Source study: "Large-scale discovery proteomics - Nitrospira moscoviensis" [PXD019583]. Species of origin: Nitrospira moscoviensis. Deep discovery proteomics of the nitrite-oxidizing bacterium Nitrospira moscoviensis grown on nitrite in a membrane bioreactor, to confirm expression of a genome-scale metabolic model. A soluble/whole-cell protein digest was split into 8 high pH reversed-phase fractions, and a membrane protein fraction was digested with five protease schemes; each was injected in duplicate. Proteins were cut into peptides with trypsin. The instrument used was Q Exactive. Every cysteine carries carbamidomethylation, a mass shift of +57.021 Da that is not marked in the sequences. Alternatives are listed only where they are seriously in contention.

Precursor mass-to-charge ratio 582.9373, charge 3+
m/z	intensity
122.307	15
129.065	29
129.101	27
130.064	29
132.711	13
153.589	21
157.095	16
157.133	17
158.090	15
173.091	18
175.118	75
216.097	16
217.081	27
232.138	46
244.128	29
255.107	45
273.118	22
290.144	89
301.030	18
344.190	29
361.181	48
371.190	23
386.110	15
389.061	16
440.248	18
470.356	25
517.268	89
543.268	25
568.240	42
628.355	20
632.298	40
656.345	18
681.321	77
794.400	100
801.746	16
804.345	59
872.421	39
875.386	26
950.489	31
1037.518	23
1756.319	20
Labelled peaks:
158.090 y1-NH3+
175.118 y1+
232.138 y2+
361.181 y3+
517.268 y5+
543.268 b4+
628.355 a5+
632.298 y6+
656.345 b5+
804.345 y8+
872.421 b7+
875.386 y9+
Rank 1: AREWLSEAGDDGVEGR
Match confidence: confident
Not ruled out: n/a
Modifications: none | Bonds covered: 9 of 15 | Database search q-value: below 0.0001 | From protein: DUF262 domain-containing protein (NITMOv2_3340, A0A0K2GFJ8) | Position in protein: 178-193 | Order taken from the database: A1-W4, S6-E7, G9-D10, G12-V13
Likely co-fragmented peptide: GASGVLLYDDR (2+, m/z 583.29): b2+ 129.065, b3+ 216.097, b4+ 273.118, y2+ 290.144, y5+ 681.321, y6+ 794.400, y8+ 950.489, y9+ 1037.518